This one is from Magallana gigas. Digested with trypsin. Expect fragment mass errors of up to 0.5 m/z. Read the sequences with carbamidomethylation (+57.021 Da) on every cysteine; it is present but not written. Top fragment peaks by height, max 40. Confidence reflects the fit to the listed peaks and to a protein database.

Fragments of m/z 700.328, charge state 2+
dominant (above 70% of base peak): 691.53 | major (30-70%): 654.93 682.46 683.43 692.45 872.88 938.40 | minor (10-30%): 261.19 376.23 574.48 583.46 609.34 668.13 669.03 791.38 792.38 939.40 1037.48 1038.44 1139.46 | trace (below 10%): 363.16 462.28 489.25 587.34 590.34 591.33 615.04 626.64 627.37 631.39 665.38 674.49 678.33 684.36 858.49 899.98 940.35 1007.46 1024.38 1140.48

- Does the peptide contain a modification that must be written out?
  Yes, it is modified: oxidation on M5.

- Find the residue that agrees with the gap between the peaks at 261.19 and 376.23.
  For a gap of 115.04, the match is aspartate (D), with residue mass 115.03.

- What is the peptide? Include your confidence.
  FSQVM[Oxidation]SNTLDNK
Posterior probability: 99%

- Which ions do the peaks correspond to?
  261.19 [y2], 363.16 [b3], 376.23 [y3], 462.28 [b4], 489.25 [y4], 574.48 [y10-H2O(2+)], 583.46 [y10(2+)], 590.34 [y5], 609.34 [b5], 678.33 [b6-H2O], 691.53 [parent-H2O(2+)], 791.38 [y7], 938.40 [y8], 939.40 [y8 M+1], 1007.46 [b9-NH3], 1024.38 [b9], 1037.48 [y9], 1038.44 [y9 M+1], 1139.46 [b10], 1140.48 [b10 M+1]

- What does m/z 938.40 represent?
  m/z 938.40 represents y8, namely the last 8 residues (MSNTLDNK), charge 1+.